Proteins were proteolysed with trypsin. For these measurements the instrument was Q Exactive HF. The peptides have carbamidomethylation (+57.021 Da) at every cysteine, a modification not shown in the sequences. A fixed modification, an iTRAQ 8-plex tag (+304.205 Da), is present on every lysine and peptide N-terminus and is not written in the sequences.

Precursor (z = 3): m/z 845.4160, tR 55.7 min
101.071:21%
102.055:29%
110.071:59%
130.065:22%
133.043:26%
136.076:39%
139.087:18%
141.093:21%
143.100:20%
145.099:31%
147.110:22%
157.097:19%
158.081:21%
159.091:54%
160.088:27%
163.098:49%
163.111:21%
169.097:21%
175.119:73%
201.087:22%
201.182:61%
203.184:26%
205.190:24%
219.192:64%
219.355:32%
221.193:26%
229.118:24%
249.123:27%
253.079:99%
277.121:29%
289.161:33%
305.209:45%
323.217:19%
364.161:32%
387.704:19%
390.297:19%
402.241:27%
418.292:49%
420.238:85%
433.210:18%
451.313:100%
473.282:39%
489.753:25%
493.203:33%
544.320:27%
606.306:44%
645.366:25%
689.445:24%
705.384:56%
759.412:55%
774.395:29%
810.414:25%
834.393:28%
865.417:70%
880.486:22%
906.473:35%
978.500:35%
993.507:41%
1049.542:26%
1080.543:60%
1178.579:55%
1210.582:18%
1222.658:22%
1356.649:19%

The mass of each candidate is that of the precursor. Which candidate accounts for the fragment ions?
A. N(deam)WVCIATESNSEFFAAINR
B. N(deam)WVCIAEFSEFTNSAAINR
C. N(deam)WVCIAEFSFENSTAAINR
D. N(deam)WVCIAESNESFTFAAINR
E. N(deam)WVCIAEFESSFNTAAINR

E, i.e. N(deam)WVCIAEFESSFNTAAINR. The b and y ions that match come to 10 for A, 13 for B, 13 for C, 12 for D and 17 for E.

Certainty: 99%
What each peak is:
- imm. E, 102.055
- imm. C(cam), 133.043
- imm. W, 159.091
- y1, 175.119
- y2, 289.161
- y3, 402.241
- b1, 420.238
- y4, 473.282
- y5, 544.320
- y6, 645.366
- b3, 705.384
- y7, 759.412
- b4, 865.417
- y8, 906.473
- b5, 978.500
- y9, 993.507
- b6, 1049.542
- y10, 1080.543
- b7, 1178.579
- y12, 1356.649